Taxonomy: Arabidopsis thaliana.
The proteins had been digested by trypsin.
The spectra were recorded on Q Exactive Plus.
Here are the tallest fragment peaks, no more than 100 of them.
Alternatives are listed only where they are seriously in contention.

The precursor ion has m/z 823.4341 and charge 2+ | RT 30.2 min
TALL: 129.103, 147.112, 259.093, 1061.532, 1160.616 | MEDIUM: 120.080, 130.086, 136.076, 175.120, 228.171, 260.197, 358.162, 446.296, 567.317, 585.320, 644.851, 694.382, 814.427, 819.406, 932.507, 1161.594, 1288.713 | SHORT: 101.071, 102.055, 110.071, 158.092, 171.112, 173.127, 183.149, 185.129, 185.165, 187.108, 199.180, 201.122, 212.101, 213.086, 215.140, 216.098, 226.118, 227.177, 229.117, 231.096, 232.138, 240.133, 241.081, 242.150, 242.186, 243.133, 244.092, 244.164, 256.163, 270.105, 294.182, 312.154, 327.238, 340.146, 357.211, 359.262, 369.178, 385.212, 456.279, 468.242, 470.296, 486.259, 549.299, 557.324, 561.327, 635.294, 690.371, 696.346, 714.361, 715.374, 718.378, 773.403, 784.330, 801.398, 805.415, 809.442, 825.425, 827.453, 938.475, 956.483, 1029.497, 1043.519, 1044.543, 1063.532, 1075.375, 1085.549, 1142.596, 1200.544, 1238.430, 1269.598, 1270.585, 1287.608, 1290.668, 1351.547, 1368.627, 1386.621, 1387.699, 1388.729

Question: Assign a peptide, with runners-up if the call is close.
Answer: EEVKVEIEEDSVLK (firm, 99%)

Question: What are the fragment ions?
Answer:
ion	m/z
y1	147.112
y2	260.197
y3	359.262
y4	446.296
y5	561.327
y6	690.371
y7	819.406
y8	932.507
y9	1061.532
y10	1160.616
y11	1288.713
y11²⁺	644.851
y12²⁺	694.382
b2	259.093
b3	358.162
b4	486.259
b5	585.320
b6	714.361
b7	827.453
b8	956.483
b9	1085.549
b10	1200.544
b11	1287.608
y1-H2O	129.103
y1-NH3	130.086
y2-H2O	242.186
y7-H2O	801.398
y9-H2O	1043.519
y10-H2O	1142.596
b2-H2O	241.081
b3-H2O	340.146
b4-H2O	468.242
b5-H2O	567.317
b6-H2O	696.346
b7-H2O	809.442
b8-H2O	938.475
b11-H2O	1269.598
b11-NH3	1270.585
b11-H2O²⁺	635.294
b12-H2O	1368.627
a1	102.055
a2	231.096
p-H2O²⁺	814.427
internal SV	187.108
internal EV-CO	201.122
internal EI-CO	215.140
internal VK	228.171
internal EV	229.117
internal EI	243.133
internal VKV	327.238
internal EVK	357.211
internal EVKV	456.279
internal KVEI	470.296